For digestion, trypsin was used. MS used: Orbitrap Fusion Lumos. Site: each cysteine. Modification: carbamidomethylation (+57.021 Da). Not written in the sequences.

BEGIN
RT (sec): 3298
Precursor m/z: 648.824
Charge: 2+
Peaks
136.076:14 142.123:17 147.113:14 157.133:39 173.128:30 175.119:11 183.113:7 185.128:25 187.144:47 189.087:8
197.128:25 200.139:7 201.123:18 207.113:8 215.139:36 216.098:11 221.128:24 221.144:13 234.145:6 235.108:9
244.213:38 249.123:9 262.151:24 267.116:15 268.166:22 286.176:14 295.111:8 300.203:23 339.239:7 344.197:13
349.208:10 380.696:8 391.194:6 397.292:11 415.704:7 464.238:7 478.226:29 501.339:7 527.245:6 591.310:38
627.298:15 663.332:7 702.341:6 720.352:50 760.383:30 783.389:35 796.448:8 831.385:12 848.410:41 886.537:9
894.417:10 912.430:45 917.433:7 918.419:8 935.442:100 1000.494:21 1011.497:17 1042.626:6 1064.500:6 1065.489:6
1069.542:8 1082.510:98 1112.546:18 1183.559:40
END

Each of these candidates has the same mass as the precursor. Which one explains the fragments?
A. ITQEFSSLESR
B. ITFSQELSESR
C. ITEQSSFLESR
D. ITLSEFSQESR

It's B: ITFSQELSESR.

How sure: 0.99
Identified fragments: 173.128 = internal LS-CO; 175.119 = y1; 183.113 = internal LS-H2O; 187.144 = a2; 197.128 = b2-H2O; 201.123 = internal LS; 207.113 = internal FS-CO; 215.139 = b2; 216.098 = internal SQ; 221.128 = internal TF-CO; 235.108 = internal FS; 249.123 = internal TF; 262.151 = y2; 344.197 = b3-H2O; 391.194 = y3; 415.704 = y7-H2O^2; 478.226 = y4; 591.310 = y5; 702.341 = y6-H2O; 720.352 = y6; 831.385 = y7-NH3; 848.410 = y7; 917.433 = y8-H2O; 918.419 = y8-NH3; 935.442 = y8; 1064.500 = y9-H2O; 1065.489 = y9-NH3; 1082.510 = y9; 1183.559 = y10